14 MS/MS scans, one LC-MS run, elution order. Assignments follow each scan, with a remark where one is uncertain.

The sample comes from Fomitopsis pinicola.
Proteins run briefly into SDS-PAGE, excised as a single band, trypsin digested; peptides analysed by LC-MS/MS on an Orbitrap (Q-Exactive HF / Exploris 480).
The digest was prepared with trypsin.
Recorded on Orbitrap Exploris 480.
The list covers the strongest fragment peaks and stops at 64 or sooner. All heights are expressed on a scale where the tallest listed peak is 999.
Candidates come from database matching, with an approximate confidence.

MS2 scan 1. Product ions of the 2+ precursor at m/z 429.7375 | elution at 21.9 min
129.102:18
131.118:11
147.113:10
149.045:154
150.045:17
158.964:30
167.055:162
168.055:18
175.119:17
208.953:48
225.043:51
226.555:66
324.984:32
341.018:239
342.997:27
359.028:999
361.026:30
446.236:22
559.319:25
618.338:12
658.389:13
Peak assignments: 175.119 y1 | 446.236 y4 | 559.319 y5 | 658.389 y6
Potential peptides:
* EAVLEAAR (0.90)
PTMs: none
Bonds covered: 4 of 7

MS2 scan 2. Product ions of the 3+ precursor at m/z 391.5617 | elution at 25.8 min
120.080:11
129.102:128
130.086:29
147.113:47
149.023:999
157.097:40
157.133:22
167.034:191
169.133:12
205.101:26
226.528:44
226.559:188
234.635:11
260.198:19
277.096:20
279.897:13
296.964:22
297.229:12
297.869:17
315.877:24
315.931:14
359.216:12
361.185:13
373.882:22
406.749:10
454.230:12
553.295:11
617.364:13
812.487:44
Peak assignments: 147.113 y1 | 260.198 y2 | 812.487 y7 | 406.749 y7^2+ | 361.185 b3 | 129.102 y1-H2O | 130.086 y1-NH3 | 205.101 a2
Potential peptides:
* TMKPVEQVLK (0.90)
PTMs: none
Bonds covered: 3 of 9

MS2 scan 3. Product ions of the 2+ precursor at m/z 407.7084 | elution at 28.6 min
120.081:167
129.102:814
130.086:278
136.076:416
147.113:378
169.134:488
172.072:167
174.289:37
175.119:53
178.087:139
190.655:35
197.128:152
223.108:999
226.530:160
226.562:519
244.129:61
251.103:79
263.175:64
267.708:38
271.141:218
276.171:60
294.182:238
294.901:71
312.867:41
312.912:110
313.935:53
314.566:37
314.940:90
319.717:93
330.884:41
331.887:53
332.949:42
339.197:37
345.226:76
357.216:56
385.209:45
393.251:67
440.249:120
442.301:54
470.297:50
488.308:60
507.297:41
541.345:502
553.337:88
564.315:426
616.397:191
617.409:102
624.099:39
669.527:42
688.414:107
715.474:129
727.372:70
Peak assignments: 147.113 y1 | 294.182 y2 | 393.251 y3 | 507.297 y4 | 564.315 y5 | 727.372 y6 | 251.103 b2 | 129.102 y1-H2O | 130.086 y1-NH3 | 276.171 y2-H2O | 223.108 a2 | 271.141 GNV internal | 120.081 imm F | 136.076 imm Y
Potential peptides:
* SYGNVFK (0.99)
PTMs: none
Bonds covered: 6 of 6

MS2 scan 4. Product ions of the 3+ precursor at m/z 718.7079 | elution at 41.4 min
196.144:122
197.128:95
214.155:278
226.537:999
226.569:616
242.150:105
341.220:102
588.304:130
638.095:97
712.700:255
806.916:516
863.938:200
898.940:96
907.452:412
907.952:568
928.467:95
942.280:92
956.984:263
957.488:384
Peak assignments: 806.916 y14^2+ | 863.938 y15^2+ | 907.452 y16^2+ | 956.984 y17^2+ | 242.150 b2 | 341.220 b3 | 898.940 y16-NH3^2+ | 214.155 a2 | 712.700 precursor-H2O^3+ | 907.952 y16^2+ 13C | 957.488 y17^2+ 13C
Potential peptides:
* QLVSNPNNIVVATC[+57.0215]REPSR (0.60)

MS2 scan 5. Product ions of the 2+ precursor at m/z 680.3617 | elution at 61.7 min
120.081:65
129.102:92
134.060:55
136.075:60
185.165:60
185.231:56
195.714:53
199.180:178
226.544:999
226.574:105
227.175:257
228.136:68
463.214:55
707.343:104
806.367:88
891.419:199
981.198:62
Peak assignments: 463.214 y4 | 707.343 y6 | 891.419 y8 | 227.175 b2 | 129.102 y1-H2O | 199.180 a2 | 120.081 imm F
Potential peptides:
* LILEPSPFSDNK (0.45)
* IILEPSPFSDNK (0.45)
The I/L forms fit the peaks equally well.

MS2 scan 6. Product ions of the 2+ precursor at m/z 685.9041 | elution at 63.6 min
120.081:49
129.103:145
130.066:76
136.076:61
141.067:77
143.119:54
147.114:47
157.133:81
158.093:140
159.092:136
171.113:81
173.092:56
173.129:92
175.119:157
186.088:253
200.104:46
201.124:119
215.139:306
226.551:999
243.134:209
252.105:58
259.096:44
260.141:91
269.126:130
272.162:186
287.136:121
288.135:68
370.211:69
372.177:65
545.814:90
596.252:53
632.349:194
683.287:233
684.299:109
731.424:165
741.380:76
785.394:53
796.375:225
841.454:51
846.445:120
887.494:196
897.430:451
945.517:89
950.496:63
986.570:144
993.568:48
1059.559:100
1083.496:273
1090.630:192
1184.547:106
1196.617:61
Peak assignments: 147.114 y1 | 887.494 y11 | 986.570 y12 | 201.124 b2 | 272.162 b3 | 129.103 y1-H2O | 173.129 a2
Potential peptides:
* SIAIVGGGSGGLAALK (0.90)
PTMs: none
Bonds covered: 5 of 15
Apparently also in the isolation window: LEELSPSTHNVDVPNVFR/3 at m/z 685.02, with 175.119 y1 | 243.134 b2 | 372.177 b3 | 731.424 y6 | 846.445 y7 | 945.517 y8 | 1059.559 y9 | 1196.617 y10

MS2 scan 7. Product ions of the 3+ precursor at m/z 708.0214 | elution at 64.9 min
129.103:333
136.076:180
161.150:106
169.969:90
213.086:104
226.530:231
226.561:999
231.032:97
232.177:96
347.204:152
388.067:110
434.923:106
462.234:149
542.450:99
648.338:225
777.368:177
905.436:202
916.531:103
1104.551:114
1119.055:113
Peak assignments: 347.204 y3 | 462.234 y4 | 648.338 y6 | 777.368 y7 | 905.436 y8 | 1104.551 b9 | 136.076 imm Y
Potential peptides:
* YKPDVQIMELQESVDATR (0.90)
PTMs: none
Bonds covered: 6 of 17

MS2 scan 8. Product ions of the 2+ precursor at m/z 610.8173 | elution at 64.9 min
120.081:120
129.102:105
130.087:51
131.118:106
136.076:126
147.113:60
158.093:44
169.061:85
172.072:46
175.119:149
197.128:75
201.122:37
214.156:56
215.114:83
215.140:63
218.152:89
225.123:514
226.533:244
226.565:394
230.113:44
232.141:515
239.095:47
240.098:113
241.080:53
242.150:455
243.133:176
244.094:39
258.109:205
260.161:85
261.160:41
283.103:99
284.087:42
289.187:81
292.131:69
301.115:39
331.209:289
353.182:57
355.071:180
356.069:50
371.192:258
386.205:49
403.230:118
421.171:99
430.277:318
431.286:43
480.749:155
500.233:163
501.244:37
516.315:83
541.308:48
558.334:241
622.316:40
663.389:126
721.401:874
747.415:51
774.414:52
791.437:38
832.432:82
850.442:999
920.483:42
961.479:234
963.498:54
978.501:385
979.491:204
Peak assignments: 175.119 y1 | 232.141 y2 | 331.209 y3 | 430.277 y4 | 558.334 y5 | 721.401 y6 | 850.442 y7 | 978.501 y8 | 243.133 b2 | 371.192 b3 | 500.233 b4 | 158.093 y1-NH3 | 215.114 y2-NH3 | 541.308 y5-NH3 | 832.432 y7-H2O | 961.479 y8-NH3 | 480.749 y8-H2O^2+ | 225.123 b2-H2O | 353.182 b3-H2O | 215.140 a2 | 214.156 LQ-CO internal | 230.113 QE-CO internal | 240.098 QE-H2O internal | 242.150 LQ internal | 258.109 QE internal | 292.131 YQ internal | 421.171 QEY internal | 136.076 imm Y
Potential peptides:
* [+42.0106]-SLQEYQVVGR (0.99)
PTMs: acetylation on the N-terminus
Bonds covered: 8 of 9

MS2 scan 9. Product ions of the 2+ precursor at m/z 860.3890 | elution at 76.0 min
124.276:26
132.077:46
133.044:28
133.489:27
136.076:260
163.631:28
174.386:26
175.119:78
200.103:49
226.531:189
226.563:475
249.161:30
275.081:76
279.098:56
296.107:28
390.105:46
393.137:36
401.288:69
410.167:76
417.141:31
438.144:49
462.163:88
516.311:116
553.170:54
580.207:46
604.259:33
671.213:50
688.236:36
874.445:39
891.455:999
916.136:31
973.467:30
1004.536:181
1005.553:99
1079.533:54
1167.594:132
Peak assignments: 175.119 y1 | 401.288 y3 | 516.311 y4 | 891.455 y7 | 1004.536 y8 | 1167.594 y9 | 279.098 b2 | 393.137 b3 | 553.170 b4 | 874.445 y7-NH3 | 275.081 NC[+57.0215] internal | 390.105 DNC[+57.0215] internal | 438.144 NC[+57.0215]Y internal | 604.259 PYDDI internal | 133.044 imm C(cam) | 136.076 imm Y
Potential peptides:
* YDNC[+57.0215]YIPYDDIIR (0.99)
PTMs: carbamidomethylation on C4
Bonds covered: 8 of 12

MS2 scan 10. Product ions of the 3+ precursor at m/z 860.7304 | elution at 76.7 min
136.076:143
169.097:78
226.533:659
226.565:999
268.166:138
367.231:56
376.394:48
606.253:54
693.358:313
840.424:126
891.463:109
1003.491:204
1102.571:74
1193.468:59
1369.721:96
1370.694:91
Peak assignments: 693.358 y6 | 840.424 y7 | 1003.491 y8 | 1102.571 y9 | 1369.721 y12 | 1193.468 b12-H2O | 268.166 PAV internal | 136.076 imm Y
Potential peptides:
* C[+57.0215]GDGTC[+57.0215]ASSTLTPAVVYFPQGTYK (0.60)

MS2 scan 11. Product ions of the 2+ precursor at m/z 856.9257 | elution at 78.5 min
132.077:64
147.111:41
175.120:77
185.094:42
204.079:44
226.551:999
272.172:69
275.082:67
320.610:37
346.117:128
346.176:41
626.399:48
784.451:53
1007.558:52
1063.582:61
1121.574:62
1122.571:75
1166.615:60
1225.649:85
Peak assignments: 147.111 y1 | 1007.558 y9 | 1121.574 y10 | 275.082 b2 | 346.117 b3 | 1122.571 y10 13C
Potential peptides:
* NC[+57.0215]AFVNFTNISNAIK (0.90)
PTMs: carbamidomethylation on C2
Bonds covered: 5 of 14

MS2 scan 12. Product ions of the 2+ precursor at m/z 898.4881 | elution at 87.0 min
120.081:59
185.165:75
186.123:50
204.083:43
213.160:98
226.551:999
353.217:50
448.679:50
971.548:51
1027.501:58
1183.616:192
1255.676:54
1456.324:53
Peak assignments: 971.548 y9 | 1183.616 y11 | 213.160 b2 | 185.165 a2
Potential peptides:
* LVLESAPDAPSVEDLLK (0.60)

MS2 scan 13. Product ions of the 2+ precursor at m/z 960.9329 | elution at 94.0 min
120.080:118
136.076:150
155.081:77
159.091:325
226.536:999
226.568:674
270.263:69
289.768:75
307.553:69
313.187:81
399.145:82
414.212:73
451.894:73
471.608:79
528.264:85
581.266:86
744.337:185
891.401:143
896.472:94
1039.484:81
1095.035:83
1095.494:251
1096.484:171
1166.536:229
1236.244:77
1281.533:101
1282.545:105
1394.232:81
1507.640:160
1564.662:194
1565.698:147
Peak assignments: 581.266 y5 | 744.337 y6 | 891.401 y7 | 1095.494 y9 | 1166.536 y10 | 1281.533 y11 | 1507.640 y13 | 1564.662 y14 | 414.212 b4 | 120.080 imm F | 136.076 imm Y | 159.091 imm W | 1282.545 y11 13C
Potential peptides:
* LGWGPEDAGFFYSSMTR (0.99)
PTMs: none
Bonds covered: 8 of 16

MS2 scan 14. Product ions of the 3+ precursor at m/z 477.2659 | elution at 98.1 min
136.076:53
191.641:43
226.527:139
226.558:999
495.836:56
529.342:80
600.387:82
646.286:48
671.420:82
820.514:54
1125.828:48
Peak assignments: 529.342 y5 | 600.387 y6 | 671.420 y7 | 646.286 b7
Potential peptides:
* DSMAAIGLAAAVLAR (0.90)
PTMs: none
Bonds covered: 4 of 14